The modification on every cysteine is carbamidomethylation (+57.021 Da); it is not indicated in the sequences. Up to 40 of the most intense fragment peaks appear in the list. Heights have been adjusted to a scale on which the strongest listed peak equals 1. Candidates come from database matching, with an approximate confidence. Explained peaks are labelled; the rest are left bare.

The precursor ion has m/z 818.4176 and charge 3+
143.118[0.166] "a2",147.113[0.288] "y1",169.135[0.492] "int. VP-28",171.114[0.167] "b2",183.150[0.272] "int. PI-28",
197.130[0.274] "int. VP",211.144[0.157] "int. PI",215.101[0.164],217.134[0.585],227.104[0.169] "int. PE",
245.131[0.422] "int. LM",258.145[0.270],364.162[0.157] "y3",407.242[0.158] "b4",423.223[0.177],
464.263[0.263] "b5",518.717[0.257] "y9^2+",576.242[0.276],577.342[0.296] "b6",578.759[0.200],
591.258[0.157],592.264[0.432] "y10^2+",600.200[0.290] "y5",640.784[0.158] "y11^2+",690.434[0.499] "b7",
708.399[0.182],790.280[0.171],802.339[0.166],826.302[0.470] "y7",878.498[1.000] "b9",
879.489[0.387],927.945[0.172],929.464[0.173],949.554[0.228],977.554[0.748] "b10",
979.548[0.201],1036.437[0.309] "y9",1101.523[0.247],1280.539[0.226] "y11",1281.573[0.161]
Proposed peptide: AVVHGILMGVPVPFPIPEPDGCK and an aluminium ion in place of three protons (+23.958 Da), position not fixed by the fragments - 0.90
Protein match: NPC intracellular cholesterol transporter 2 (NPC2, P61916)
Location: 72-94
Organism: Homo sapiens

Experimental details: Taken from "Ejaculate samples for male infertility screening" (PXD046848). Sample source (organism): Homo sapiens. Experimental condition: material: seminal plasma; clinical group: healthy normozoospermic fertile. Digestion protease: trypsin. MS used: Q Exactive HF.